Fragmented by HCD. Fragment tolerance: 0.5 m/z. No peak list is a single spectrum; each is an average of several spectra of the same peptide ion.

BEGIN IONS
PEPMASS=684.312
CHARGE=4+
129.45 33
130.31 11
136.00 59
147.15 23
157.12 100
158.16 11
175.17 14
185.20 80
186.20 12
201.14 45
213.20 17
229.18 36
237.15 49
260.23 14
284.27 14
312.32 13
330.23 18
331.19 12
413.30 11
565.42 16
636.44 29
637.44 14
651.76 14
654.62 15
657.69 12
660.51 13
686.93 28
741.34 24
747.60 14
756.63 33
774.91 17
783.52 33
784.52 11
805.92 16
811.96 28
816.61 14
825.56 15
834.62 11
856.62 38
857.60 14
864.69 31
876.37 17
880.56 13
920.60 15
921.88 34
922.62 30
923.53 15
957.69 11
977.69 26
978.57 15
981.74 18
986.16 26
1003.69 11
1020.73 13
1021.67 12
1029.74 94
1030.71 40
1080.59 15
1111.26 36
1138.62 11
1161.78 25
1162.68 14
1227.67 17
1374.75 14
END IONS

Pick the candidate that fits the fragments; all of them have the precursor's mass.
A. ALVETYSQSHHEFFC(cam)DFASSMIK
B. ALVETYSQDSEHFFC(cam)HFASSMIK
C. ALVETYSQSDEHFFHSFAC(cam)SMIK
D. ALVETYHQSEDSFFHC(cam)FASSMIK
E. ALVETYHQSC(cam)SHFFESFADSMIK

ALVETYSQDSEHFFC(cam)HFASSMIK, option B. Matched b and y ions: 20 for A, 26 for B, 21 for C, 21 for D and 13 for E.

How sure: confident
Interpreted peaks: a2 157.12; y17^2+ 1029.74; b2 185.20; Y immonium 136.00; y18^2+ 1111.26; y15^2+ 921.88; y7 783.52; y12^2+ 756.63; y14^2+ 864.69; y6 636.44; y13-H2O^2+ or y20-H2O^3+ 811.96; y17^3+ 686.93; y16^2+ 986.16; y19^2+ 1161.78; y18^3+ 741.34; y1 147.15; y10 1227.67; y19^3+ 774.91; y5 565.42; y8 920.60; y9 1080.59; y6 iso1 637.44; y11 1374.75; b3 284.27; y2 260.23; y17-H2O^2+ 1020.73; y7 iso1 784.52; b4 413.30